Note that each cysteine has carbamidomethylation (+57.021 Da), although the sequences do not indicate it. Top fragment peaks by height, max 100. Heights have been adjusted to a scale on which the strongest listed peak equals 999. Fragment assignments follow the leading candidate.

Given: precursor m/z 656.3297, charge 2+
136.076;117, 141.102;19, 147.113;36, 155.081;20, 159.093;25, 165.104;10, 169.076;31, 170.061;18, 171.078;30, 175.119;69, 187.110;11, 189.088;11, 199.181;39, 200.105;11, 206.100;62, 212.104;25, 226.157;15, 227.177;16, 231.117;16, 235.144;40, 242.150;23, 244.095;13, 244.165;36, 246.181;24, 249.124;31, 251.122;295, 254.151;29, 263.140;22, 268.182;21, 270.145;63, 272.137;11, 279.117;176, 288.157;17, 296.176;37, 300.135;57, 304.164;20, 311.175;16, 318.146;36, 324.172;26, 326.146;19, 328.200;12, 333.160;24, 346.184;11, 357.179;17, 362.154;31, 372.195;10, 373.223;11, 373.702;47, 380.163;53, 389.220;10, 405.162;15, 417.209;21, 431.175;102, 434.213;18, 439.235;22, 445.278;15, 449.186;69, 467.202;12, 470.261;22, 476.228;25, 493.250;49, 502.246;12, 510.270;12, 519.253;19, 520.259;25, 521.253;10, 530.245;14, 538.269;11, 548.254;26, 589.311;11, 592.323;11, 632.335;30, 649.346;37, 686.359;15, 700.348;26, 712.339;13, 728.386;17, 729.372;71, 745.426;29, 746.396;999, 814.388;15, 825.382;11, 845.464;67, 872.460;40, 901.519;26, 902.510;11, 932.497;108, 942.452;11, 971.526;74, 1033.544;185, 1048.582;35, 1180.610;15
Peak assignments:
746.40,y7
251.12,a2
1033.54,y10
279.12,b2
932.50,y9
729.37,y7-NH3
175.12,y1
449.19,b4-H2O
845.46,y8
270.15,TSV-H2O internal
380.16,b3
493.25,y4
373.70,y7(2+)
649.35,y6
249.12,FT internal
362.15,b3-H2O
171.08,TS-H2O internal
254.15,VPG internal
548.25,b5-H2O
476.23,y4-NH3
304.16,GVF internal
155.08,PG internal
288.16,TSV internal
1180.61,y11
467.20,b4
189.09,TS internal
346.18,y3
592.32,y5
187.11,SV internal
272.14,y2-NH3
Likeliest peptide: MFTSVPGVFGNR, probability 99%
Mods: none
Molecular formula: C59H90N16O16S
Calculated mass: 1310.6441 Da
Mass error: +0.5 ppm
Explained intensity: 62%
Bond coverage: 10 of 11
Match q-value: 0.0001
Species: Bombyx mori
Order not fixed by the main ion series: G10-N11
Probable co-eluting peptide: ILQDIAQQLQNPNNMPK [z=3] - y1 147.11, b2 227.18, y2 244.17, b4 470.26, y6 700.35, y7 814.39, y8 942.45

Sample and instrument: Species: Bombyx mori. Sample details: material: whole animal; time: egg, freshly laid (white); stage: egg. Protease for the digest: trypsin. Acquisition details: instrument Orbitrap Exploris 480, fragmentation HCD.